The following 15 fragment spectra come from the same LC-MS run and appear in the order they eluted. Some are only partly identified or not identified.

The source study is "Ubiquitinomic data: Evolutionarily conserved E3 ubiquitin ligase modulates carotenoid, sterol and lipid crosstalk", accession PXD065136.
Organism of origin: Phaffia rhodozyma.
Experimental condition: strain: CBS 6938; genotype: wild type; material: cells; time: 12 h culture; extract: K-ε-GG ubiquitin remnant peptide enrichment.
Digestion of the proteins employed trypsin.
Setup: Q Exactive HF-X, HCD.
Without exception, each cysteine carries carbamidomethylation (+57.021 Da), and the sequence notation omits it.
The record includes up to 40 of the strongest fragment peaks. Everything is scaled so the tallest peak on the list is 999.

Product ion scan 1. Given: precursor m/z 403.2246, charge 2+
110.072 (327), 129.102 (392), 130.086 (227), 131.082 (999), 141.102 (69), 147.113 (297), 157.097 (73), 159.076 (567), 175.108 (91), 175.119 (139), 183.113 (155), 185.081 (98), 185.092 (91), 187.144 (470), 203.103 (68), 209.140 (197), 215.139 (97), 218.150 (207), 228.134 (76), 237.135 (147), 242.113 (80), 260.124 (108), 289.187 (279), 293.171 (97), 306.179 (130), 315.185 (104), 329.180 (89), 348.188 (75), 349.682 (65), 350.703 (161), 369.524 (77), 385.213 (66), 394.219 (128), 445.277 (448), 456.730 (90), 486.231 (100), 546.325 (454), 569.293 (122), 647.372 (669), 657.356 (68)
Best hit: SATTGVAAK - very strong
Formula: C33H60N10O13 | Monoisotopic mass: 804.4341 Da
Fragment ions: {"129.102": "y1-H2O", "130.086": "y1-NH3", "131.082": "a2", "147.113": "y1", "157.097": "int GV", "159.076": "b2", "175.108": "int TT-CO", "185.092": "int TT-H2O", "203.103": "int TT", "218.150": "y2", "228.134": "int GVA", "242.113": "b3-H2O", "260.124": "b3", "289.187": "y3", "315.185": "y7-H2O(2+)", "329.180": "int TGVA", "350.703": "y8-H2O(2+)", "394.219": "precursor-H2O(2+)", "445.277": "y5", "546.325": "y6", "647.372": "y7"}

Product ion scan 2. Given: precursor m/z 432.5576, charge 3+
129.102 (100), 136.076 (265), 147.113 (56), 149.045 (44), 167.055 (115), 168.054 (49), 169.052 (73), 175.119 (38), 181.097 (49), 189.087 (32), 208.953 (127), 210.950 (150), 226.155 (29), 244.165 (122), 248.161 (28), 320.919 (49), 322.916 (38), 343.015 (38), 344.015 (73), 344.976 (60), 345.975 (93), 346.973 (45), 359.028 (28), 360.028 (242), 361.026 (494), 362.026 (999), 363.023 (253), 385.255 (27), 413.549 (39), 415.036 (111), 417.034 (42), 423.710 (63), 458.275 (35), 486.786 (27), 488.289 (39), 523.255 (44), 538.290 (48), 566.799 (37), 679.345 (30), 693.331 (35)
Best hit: YCKNK(+114.04)PFPK - weak; or YCK(+114.04)NKPFPK - weak
The doubt is over which residue is modified.
Fragment ions (first sequence): {"129.102": "y1-H2O", "136.076": "immonium Y", "147.113": "y1", "226.155": "y2-H2O", "244.165": "y2", "486.786": "y7(2+)", "488.289": "y4", "566.799": "y8(2+)"}

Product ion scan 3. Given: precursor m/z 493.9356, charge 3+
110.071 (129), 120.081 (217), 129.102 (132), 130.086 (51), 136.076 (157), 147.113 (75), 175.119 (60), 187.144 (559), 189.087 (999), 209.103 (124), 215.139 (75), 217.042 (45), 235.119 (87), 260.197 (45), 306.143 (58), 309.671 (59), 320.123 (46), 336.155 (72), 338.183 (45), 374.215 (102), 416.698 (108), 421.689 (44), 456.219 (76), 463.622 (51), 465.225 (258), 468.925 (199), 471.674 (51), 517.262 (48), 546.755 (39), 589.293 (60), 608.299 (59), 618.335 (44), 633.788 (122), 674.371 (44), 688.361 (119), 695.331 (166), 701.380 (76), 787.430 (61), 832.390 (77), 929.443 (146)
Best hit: EK(+114.04)ALHVVEQGQK - strong
Formula: C63H106N20O21 | Monoisotopic mass: 1478.7841 Da
Fragment ions: {"110.071": "immonium H", "129.102": "y1-H2O", "130.086": "y1-NH3", "147.113": "y1", "338.183": "b5-H2O(2+)", "589.293": "y5", "688.361": "y6", "787.430": "y7"}
Probably co-isolated: TISSYPHSSASSTR, charge 3, m/z 494.24; its peaks: y1 175.119, b2 215.139, y6 608.299, y7 695.331, y8 832.390, y9 929.443

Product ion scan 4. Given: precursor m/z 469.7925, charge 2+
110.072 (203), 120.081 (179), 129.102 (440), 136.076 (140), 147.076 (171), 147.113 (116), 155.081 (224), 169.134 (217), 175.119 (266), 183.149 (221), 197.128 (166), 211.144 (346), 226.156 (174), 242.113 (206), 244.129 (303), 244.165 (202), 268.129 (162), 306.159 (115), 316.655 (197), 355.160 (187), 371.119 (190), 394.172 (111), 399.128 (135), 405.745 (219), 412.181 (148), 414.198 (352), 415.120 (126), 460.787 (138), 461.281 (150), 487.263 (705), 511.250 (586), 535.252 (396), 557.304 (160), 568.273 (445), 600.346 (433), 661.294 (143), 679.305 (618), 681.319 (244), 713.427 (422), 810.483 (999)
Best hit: KPIIPQSR - very strong
Formula: C42H75N13O11 | Monoisotopic mass: 937.5709 Da
Fragment ions: {"175.119": "y1", "226.156": "b2", "405.745": "y7(2+)", "460.787": "precursor-H2O(2+)", "461.281": "precursor-NH3(2+)", "487.263": "y4", "600.346": "y5", "713.427": "y6", "810.483": "y7"}

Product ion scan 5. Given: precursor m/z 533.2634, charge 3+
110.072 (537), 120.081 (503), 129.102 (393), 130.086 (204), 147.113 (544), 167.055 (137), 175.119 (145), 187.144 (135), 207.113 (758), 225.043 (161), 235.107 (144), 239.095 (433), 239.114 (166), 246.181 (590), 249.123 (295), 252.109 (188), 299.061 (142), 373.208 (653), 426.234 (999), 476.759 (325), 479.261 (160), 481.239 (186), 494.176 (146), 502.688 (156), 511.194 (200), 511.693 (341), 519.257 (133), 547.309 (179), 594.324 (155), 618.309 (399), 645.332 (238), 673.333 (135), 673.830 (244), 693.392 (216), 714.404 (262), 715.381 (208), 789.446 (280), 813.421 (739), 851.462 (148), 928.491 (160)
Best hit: SFQPSTHPAPSQSAR - strong
Formula: C68H104N22O23 | Monoisotopic mass: 1596.7645 Da
Fragment ions: {"110.072": "immonium H", "120.081": "immonium F", "175.119": "y1", "207.113": "a2", "235.107": "b2", "481.239": "int PAPSQ", "618.309": "y12(2+)", "645.332": "y6", "673.333": "y13-H2O(2+)", "673.830": "y13-NH3(2+)", "813.421": "y8"}

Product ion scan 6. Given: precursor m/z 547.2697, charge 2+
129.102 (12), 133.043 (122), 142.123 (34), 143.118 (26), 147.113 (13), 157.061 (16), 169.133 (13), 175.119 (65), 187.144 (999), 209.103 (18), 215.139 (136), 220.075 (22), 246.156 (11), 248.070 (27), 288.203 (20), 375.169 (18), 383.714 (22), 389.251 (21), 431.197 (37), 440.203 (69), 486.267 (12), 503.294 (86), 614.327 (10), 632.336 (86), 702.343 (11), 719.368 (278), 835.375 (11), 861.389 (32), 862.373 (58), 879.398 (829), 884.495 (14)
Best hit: TICSENTLR - very strong
Formula: C43H76N14O17S | Monoisotopic mass: 1092.5234 Da
Fragment ions: {"133.043": "immonium C(cam)", "175.119": "y1", "187.144": "a2", "215.139": "b2", "220.075": "int CS-CO", "248.070": "int CS", "288.203": "y2", "375.169": "b3", "389.251": "y3", "431.197": "y7-H2O(2+)", "440.203": "y7(2+)", "486.267": "y4-NH3", "503.294": "y4", "614.327": "y5-H2O", "632.336": "y5", "702.343": "y6-NH3", "719.368": "y6", "861.389": "y7-H2O", "862.373": "y7-NH3", "879.398": "y7"}

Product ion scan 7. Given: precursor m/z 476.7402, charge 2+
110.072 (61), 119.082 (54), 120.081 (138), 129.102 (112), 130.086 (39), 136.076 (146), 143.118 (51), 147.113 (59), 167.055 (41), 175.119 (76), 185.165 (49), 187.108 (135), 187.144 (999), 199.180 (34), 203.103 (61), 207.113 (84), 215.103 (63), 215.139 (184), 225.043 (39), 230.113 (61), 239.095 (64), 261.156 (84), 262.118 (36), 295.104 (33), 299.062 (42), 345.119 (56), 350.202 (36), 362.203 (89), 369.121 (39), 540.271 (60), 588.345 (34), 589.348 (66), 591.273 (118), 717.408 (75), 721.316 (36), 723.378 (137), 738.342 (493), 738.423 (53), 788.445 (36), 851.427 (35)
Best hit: TLFNDTNK - very strong
Formula: C41H65N11O15 | Monoisotopic mass: 951.4662 Da
Fragment ions: {"120.081": "immonium F", "129.102": "y1-H2O", "130.086": "y1-NH3", "147.113": "y1", "187.144": "a2", "215.139": "b2", "230.113": "y4-H2O(2+)", "261.156": "y2", "262.118": "int FN", "362.203": "b3", "591.273": "b5", "721.316": "y6-NH3", "738.342": "y6", "851.427": "y7"}

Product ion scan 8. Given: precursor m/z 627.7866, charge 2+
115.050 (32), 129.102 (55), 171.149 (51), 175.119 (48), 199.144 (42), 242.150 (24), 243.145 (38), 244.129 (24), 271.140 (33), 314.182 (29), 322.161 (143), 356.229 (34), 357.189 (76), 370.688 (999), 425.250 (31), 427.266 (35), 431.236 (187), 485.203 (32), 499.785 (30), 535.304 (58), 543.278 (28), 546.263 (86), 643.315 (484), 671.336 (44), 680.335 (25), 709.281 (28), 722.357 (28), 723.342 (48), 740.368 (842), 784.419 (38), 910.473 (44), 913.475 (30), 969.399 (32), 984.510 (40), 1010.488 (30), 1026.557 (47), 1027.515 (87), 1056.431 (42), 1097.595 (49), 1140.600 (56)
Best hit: VVSPYSAEDCK - strong
Formula: C53H83N13O20S | Monoisotopic mass: 1253.5598 Da
Fragment ions: {"129.102": "y1-H2O", "171.149": "a2", "199.144": "b2", "485.203": "y8(2+)", "709.281": "y6", "969.399": "y8", "1056.431": "y9"}

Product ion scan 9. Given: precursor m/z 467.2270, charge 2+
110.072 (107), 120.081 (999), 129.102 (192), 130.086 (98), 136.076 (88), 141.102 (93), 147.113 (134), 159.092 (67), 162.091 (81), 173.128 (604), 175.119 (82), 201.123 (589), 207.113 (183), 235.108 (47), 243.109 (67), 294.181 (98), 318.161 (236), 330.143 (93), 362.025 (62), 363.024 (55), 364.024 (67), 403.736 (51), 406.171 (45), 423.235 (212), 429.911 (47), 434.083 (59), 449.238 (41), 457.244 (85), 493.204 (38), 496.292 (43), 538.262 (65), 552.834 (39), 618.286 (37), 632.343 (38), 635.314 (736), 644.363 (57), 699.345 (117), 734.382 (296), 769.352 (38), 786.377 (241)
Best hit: FSNQYFK - very strong
Formula: C45H60N10O12 | Monoisotopic mass: 932.4392 Da
Fragment ions: {"120.081": "immonium F", "129.102": "y1-H2O", "130.086": "y1-NH3", "136.076": "immonium Y", "147.113": "y1", "207.113": "a2", "235.108": "b2", "294.181": "y2", "330.143": "int SNQ", "406.171": "int NQY", "457.244": "y3", "493.204": "int SNQY", "699.345": "y5", "769.352": "y6-NH3", "786.377": "y6"}

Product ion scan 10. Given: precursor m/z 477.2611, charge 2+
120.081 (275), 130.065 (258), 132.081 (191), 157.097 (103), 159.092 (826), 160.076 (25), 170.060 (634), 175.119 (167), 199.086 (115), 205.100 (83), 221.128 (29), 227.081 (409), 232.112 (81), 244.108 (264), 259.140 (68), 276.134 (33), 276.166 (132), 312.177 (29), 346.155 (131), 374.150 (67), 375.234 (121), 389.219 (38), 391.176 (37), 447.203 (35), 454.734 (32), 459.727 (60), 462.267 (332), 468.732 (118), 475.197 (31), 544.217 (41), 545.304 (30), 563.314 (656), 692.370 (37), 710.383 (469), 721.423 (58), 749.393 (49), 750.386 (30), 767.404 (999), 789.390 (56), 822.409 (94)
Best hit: TMFQLVSK - weak
Fragment ions: {"120.081": "immonium F", "205.100": "a2", "721.423": "y6", "789.390": "b7-H2O"}
Probably co-isolated: WGFTSVTR, charge 2, m/z 477.25; its peaks: y1 175.119, b2 244.108, y2 276.166, y3 375.234, b3 391.176, y4 462.267, y5 563.314, y6 710.383, y7 767.404

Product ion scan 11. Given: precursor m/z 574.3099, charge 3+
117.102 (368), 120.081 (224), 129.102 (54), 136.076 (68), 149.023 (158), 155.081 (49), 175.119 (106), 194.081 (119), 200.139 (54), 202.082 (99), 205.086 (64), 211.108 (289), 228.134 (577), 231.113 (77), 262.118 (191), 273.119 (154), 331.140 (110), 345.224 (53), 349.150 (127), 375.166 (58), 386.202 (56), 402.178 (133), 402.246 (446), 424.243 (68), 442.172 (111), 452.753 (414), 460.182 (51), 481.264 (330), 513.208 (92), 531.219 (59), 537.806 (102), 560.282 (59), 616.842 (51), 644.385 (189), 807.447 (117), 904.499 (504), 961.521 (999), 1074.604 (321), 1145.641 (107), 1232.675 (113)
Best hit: VQFNSALGPYK(+114.04)GGLR - very strong
Formula: C77H121N23O22 | Monoisotopic mass: 1719.9057 Da
Fragment ions: {"120.081": "immonium F", "136.076": "immonium Y", "155.081": "int GP", "175.119": "y1", "200.139": "a2", "202.082": "int NS", "211.108": "b2-NH3", "228.134": "b2", "262.118": "int FN", "273.119": "int NSA", "331.140": "int FNS-H2O", "345.224": "y3", "349.150": "int FNS", "386.202": "int NSAL", "402.246": "y4", "452.753": "y7(2+)", "481.264": "y8(2+)", "537.806": "y9(2+)", "560.282": "int GPYK(+114.04)", "616.842": "y11(2+)", "644.385": "y5", "807.447": "y6", "904.499": "y7", "961.521": "y8", "1074.604": "y9", "1145.641": "y10", "1232.675": "y11"}

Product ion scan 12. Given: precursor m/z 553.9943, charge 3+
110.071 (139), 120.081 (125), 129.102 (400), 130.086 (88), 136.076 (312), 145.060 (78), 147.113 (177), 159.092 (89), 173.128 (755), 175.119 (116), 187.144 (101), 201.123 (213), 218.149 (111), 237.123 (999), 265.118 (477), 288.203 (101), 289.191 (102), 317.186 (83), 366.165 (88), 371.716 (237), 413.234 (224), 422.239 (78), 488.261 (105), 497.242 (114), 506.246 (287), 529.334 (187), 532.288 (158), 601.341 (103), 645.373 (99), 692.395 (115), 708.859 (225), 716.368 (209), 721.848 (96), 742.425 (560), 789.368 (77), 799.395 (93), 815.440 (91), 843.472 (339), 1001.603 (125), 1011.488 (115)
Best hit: SGSSLVKPVIYPSVVK - strong
Formula: C77H130N18O22 | Monoisotopic mass: 1658.9607 Da
Fragment ions: {"129.102": "y1-H2O", "130.086": "y1-NH3", "136.076": "immonium Y", "145.060": "b2", "147.113": "y1", "173.128": "y3(2+)", "529.334": "y5", "692.395": "y6", "1001.603": "y9"}
Probably co-isolated: TYTPLAQWK, charge 2, m/z 554.30; its peaks: b2 265.118, b3 366.165, y4 532.288, y5 645.373, y6 742.425, y7 843.472

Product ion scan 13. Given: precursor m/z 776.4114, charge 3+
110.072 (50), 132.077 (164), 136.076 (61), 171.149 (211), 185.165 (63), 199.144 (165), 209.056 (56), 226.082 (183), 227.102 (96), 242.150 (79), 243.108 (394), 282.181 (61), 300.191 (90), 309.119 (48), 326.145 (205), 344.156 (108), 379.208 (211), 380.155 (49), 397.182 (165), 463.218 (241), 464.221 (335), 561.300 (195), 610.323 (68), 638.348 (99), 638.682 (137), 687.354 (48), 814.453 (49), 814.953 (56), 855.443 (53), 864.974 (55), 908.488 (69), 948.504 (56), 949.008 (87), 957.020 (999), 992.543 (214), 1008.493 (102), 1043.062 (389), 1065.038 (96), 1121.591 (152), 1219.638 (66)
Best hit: NQTAPSTGLK(+114.04)LNIQRPDFGR - strong
Formula: C99H163N33O32 | Monoisotopic mass: 2326.2142 Da
Fragment ions: {"226.082": "b2-NH3", "242.150": "int IQ", "243.108": "b2", "326.145": "b3-H2O", "344.156": "b3", "379.208": "y3", "397.182": "b4-H2O", "814.453": "y13(2+)", "814.953": "y13(2+) 13C", "864.974": "y14(2+)", "908.488": "y15(2+)", "948.504": "y16-NH3(2+)", "949.008": "y16-NH3(2+) 13C", "957.020": "y16(2+)", "992.543": "y17(2+)", "1043.062": "y18(2+)"}

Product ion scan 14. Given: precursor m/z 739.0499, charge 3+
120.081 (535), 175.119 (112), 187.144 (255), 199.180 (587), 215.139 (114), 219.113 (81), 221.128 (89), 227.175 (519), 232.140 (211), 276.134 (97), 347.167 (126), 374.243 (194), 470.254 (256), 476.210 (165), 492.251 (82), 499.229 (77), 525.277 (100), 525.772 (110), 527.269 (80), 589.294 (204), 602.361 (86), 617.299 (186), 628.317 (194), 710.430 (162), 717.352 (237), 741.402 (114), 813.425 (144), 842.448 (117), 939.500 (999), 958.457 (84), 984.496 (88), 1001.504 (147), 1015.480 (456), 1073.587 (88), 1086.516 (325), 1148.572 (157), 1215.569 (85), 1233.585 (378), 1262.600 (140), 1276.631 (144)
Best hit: TPFRDPVTSFQPTLTSHQR - very strong
Formula: C98H151N29O30 | Monoisotopic mass: 2214.1182 Da
Fragment ions: {"120.081": "immonium F", "175.119": "y1", "187.144": "int TL-CO", "215.139": "int TL", "276.134": "int FQ", "470.254": "y8(2+)", "492.251": "b9-H2O(2+)", "525.277": "y9-H2O(2+)", "525.772": "y9-NH3(2+)", "527.269": "y4", "617.299": "b5", "628.317": "y5", "741.402": "y6", "813.425": "b7", "842.448": "y7", "939.500": "y8", "1001.504": "b9", "1148.572": "b10", "1276.631": "b11"}

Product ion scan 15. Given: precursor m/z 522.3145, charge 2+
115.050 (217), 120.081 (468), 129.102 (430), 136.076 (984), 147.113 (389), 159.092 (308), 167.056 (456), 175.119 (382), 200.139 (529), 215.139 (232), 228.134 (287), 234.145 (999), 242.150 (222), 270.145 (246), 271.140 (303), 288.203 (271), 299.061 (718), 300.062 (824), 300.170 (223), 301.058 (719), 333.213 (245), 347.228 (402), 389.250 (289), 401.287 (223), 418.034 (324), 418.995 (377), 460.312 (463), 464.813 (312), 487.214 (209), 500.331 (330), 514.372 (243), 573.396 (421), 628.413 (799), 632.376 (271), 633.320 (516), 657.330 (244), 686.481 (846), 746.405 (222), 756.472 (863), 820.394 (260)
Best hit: SSIQNLILR - very strong
Formula: C45H82N14O14 | Monoisotopic mass: 1042.6135 Da
Fragment ions: {"175.119": "y1", "270.145": "b3-H2O", "288.203": "y2", "401.287": "y3", "514.372": "y4", "628.413": "y5", "756.472": "y6"}